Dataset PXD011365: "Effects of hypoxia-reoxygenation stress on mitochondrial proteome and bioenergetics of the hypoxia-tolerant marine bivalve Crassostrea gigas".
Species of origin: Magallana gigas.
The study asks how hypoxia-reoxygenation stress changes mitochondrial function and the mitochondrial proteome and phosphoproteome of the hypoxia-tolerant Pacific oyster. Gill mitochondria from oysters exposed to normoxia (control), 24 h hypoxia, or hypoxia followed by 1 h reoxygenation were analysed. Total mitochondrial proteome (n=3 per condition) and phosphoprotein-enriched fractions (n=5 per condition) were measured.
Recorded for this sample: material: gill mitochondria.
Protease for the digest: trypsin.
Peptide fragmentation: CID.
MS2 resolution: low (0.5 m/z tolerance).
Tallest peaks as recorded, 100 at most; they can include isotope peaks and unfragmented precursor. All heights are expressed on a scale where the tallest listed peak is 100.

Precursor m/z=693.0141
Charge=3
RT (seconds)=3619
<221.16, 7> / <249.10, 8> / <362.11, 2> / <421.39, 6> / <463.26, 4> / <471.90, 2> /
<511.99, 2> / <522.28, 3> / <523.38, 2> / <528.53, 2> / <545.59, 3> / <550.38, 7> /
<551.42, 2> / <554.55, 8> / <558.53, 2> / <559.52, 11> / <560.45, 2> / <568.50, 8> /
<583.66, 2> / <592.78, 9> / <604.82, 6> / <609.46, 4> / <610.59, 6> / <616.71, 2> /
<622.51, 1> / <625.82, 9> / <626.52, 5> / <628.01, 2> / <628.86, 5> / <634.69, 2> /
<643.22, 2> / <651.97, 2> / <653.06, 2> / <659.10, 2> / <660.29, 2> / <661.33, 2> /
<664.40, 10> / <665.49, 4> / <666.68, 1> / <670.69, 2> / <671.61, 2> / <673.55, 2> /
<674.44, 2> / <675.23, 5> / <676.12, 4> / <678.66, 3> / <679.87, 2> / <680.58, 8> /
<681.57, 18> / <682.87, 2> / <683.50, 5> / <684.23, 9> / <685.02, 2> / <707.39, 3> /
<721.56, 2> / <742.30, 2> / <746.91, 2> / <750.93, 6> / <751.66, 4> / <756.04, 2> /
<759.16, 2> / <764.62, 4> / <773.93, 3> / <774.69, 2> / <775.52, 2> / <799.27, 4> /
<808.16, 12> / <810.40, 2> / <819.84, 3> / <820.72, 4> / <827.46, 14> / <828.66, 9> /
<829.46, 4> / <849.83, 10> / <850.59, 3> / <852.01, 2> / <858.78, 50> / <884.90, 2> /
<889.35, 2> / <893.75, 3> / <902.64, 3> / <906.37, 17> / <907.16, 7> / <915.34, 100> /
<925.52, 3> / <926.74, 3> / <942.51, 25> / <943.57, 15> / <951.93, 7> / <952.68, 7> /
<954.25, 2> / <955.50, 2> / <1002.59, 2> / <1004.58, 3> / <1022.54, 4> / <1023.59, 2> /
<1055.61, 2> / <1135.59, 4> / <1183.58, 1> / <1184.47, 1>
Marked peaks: 421.39 [y(3)], 550.38 [y(4)], 664.40 [y(5)], 827.46 [y(6)], 942.51 [y(7)], 1055.61 [y(8)], 528.53 [y(8)^2], 750.93 [y(12)^2], 808.16 [y(13)^2], 858.78 [y(14)^2], 915.34 [y(15)^2], 249.10 [b(2)], 463.26 [b(4)], 1022.54 [b(9)], 511.99 [b(9)^2], 1135.59 [b(10)], 568.50 [b(10)^2], 625.82 [b(11)^2], 707.39 [b(12)^2], 764.62 [b(13)^2], 902.64 [b(15)^2], 1004.58 [b(9)-H2O], 559.52 [b(10)-H2O^2], 221.16 [a(2)], 551.42 [y(4)+i], 665.49 [y(5)+i], 828.66 [y(6)+i], 943.57 [y(7)+i], 1023.59 [b(9)+i]
Best candidate: TFITNTDKTLDYNEFVR [very high, 99%]
Mods: none
Elemental formula: C93H141N23O31
Calculated mass: 2076.0164 Da
Mass error: +2.0 ppm
Explained intensity: 57%
Backbone bonds with an ion: 11 of 16
Residues the ladder does not order: T1-F2, T6-T9, V16-R17